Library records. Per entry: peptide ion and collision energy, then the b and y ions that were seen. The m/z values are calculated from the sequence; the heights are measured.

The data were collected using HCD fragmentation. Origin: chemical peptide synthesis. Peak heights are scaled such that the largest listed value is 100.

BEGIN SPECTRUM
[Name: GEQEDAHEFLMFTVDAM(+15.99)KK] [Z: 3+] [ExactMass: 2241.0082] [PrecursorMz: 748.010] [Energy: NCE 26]
peak;mass/charge;rel_int;label
1;147.113;37;y1+
2;187.071;26;b2+
3;275.208;11;y2+
4;315.130;21;b3+
5;404.715;21;y7++
6;478.250;21;y8++
7;493.280;21;y4+
8;543.770;16;y9++
9;578.749;21;b10++
10;600.312;11;y10++
11;608.307;42;y5+
12;644.269;21;b11++
13;707.376;42;y6+
14;717.803;11;b12++
15;738.367;37;y12++
16;768.327;16;b13++
17;806.897;26;y13++
18;808.423;100;y7+
19;899.929;47;y15++
20;955.492;84;y8+
21;964.450;53;y16++
22;1028.479;42;y17++
23;1043.406;32;b9+
24;1086.532;32;y9+
25;1156.491;58;b10+
26;1287.531;37;b11+
END SPECTRUM

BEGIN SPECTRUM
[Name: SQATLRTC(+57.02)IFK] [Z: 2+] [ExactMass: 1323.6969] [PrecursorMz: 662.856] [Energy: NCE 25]
peak;mass/charge;rel_int;label
1;147.113;57;y1+
2;216.098;68;b2+
3;287.135;23;b3+
4;294.181;97;y2+
5;388.183;6;b4+
6;407.265;11;y3+
7;459.727;17;b8++
8;516.269;23;b9++
9;519.792;10;y8++
10;555.310;28;y9++
11;567.296;8;y4+
12;589.803;6;b10++
13;619.340;15;y10++
14;657.368;14;b6+
15;668.344;9;y5+
16;758.416;6;b7+
17;824.445;12;y6+
18;918.446;28;b8+
19;937.529;12;y7+
20;1031.530;100;b9+
21;1038.576;19;y8+
22;1109.614;52;y9+
23;1178.599;64;b10+
END SPECTRUM

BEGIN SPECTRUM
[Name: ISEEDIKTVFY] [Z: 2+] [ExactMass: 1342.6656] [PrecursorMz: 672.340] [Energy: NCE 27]
peak;mass/charge;rel_int;label
1;182.081;59;y1+
2;201.123;36;b2+
3;329.150;100;y2+
4;428.218;1;y3+
5;458.735;2;b8++
6;459.209;9;b4+
7;508.269;3;b9++
8;529.266;2;y4+
9;572.282;3;y9++
10;574.235;28;b5+
11;581.803;2;b10++
12;615.798;4;y10++
13;657.361;33;y5+
14;687.320;13;b6+
15;770.445;17;y6+
16;815.415;17;b7+
17;885.472;25;y7+
18;916.462;13;b8+
19;1014.514;25;y8+
20;1015.531;48;b9+
21;1143.557;26;y9+
22;1162.599;16;b10+
23;1230.589;39;y10+
END SPECTRUM

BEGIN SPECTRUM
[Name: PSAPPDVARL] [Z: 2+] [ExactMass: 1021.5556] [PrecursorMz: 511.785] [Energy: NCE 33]
peak;mass/charge;rel_int;label
1;132.102;2;y1+
2;185.092;21;b2+
3;256.129;14;b3+
4;335.698;16;y6++
5;353.182;3;b4+
6;359.240;2;y3+
7;384.224;100;y7++
8;419.743;2;y8++
9;458.309;21;y4+
10;573.336;9;y5+
11;670.388;66;y6+
12;767.441;94;y7+
13;838.478;34;y8+
14;925.510;52;y9+
END SPECTRUM

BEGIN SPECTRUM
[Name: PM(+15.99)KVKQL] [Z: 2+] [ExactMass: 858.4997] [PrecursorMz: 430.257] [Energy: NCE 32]
peak;mass/charge;rel_int;label
1;132.102;59;y1+
2;245.095;76;b2+
3;260.160;31;y2+
4;300.681;35;b5++
5;364.710;90;b6++
6;373.190;38;b3+
7;388.255;46;y3+
8;472.259;55;b4+
9;615.419;100;y5+
10;762.454;28;y6+
END SPECTRUM

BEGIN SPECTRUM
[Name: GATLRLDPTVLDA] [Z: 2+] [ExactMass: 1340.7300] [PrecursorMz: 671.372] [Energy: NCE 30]
peak;mass/charge;rel_int;label
1;205.082;44;y2+
2;230.114;23;b3+
3;318.166;23;y3+
4;343.198;11;b4+
5;463.259;12;b9++
6;499.299;9;b5+
7;512.793;19;b10++
8;569.335;4;b11++
9;612.383;7;b6+
10;615.335;4;y6+
11;727.410;63;b7+
12;824.462;4;b8+
13;925.510;54;b9+
14;1024.579;100;b10+
15;1137.663;21;b11+
END SPECTRUM

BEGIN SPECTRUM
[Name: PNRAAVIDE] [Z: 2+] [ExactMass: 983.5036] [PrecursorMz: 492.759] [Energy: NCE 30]
peak;mass/charge;rel_int;label
1;148.060;29;y1+
2;212.103;1;b2+
3;255.643;10;b5++
4;263.087;66;y2+
5;305.177;25;b6++
6;361.719;7;b7++
7;368.204;4;b3+
8;376.171;6;y3+
9;419.233;38;b8++
10;439.241;3;b4+
11;475.240;1;y4+
12;510.278;25;b5+
13;609.347;100;b6+
14;722.431;57;b7+
15;773.415;2;y7+
16;837.458;31;b8+
17;887.458;5;y8+
END SPECTRUM

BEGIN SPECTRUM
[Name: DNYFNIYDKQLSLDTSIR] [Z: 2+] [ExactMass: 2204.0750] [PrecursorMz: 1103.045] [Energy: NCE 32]
peak;mass/charge;rel_int;label
1;175.119;19;y1+
2;230.077;100;b2+
3;288.203;5;y2+
4;375.235;7;y3+
5;393.140;86;b3+
6;476.283;82;y4+
7;540.209;20;b4+
8;580.835;3;y10++
9;591.310;20;y5+
10;638.349;2;y11++
11;654.252;23;b5+
12;704.394;16;y6+
13;719.880;7;y12++
14;767.336;28;b6+
15;776.422;6;y13++
16;791.426;54;y7+
17;833.444;11;y14++
18;904.510;50;y8+
19;906.978;20;y15++
20;930.399;2;b7+
21;988.510;8;y16++
22;1032.568;47;y9+
23;1045.531;10;y17++
24;1160.663;57;y10+
25;1173.521;2;b9+
26;1275.690;47;y11+
27;1301.580;6;b10+
28;1414.664;4;b11+
29;1438.754;88;y12+
30;1501.696;1;b12+
31;1551.838;19;y13+
32;1665.881;26;y14+
33;1729.807;4;b14+
34;1812.949;7;y15+
END SPECTRUM

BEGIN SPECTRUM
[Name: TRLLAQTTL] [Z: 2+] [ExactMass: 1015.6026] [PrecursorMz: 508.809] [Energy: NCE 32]
peak;mass/charge;rel_int;label
1;132.102;28;y1+
2;233.150;48;y2+
3;258.156;8;b2+
4;278.184;6;b5++
5;334.197;5;y3+
6;342.214;6;b6++
7;371.240;7;b3+
8;392.737;5;b7++
9;462.256;1;y4+
10;484.324;43;b4+
11;555.361;76;b5+
12;683.420;100;b6+
13;784.468;46;b7+
14;885.515;20;b8+
END SPECTRUM